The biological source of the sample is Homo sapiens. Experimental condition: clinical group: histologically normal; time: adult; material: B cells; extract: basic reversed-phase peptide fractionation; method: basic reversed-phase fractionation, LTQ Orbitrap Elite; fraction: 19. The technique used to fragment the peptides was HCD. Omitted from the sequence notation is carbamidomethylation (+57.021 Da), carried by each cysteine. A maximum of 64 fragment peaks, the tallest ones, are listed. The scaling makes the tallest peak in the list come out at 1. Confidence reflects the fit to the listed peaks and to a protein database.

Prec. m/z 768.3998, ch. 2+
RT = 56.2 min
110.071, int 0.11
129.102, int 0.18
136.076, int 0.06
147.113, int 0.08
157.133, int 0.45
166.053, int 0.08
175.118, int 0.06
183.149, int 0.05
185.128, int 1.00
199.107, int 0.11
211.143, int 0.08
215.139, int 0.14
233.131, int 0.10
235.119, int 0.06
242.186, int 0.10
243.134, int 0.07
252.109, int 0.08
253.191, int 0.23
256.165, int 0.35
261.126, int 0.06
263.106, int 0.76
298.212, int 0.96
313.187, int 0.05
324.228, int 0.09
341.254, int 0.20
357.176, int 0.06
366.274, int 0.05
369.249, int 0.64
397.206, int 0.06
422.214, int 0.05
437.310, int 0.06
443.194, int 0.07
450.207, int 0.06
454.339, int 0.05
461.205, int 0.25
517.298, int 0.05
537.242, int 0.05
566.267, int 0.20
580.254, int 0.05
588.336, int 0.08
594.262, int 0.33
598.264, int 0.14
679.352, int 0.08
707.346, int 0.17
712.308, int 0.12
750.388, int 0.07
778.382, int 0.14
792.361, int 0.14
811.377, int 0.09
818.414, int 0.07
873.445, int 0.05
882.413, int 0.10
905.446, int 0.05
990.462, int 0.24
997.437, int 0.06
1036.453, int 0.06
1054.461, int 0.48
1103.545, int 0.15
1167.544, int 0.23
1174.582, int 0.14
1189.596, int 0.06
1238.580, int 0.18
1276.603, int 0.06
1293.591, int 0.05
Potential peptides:
1. LAIALGDAVNHPTPM[Oxidation] [99%]
Modifications: oxidation on M15 | Formula: C67H110N18O21S | Calculated mass: 1534.7814 Da | Intensity explained: 71% | Bonds covered: 12 of 14 | Organism: Homo sapiens | Precursor neutral mass: 1534.785 Da
Fragment assignments:
110.071  imm. H
157.133  a2
166.053  y1
185.128  b2
199.107  y2-CH4SO
235.119  int(HP)
252.109  int(NH)
256.165  int(AIA)
263.106  y2
298.212  b3
341.254  a4
357.176  int(ALGD)
369.249  b4
397.206  y4-CH4SO
422.214  int(AVNH)
443.194  y4-H2O
450.207  int(NHPT)
461.205  y4
580.254  y5-H2O
598.264  y5
712.308  y6
811.377  y7
818.414  y8-CH4SO
882.413  y8
990.462  y10-CH4SO
997.437  y9
1036.453  y10-H2O
1054.461  y10
1103.545  y11-CH4SO
1167.544  y11
1174.582  y12-CH4SO
1238.580  y12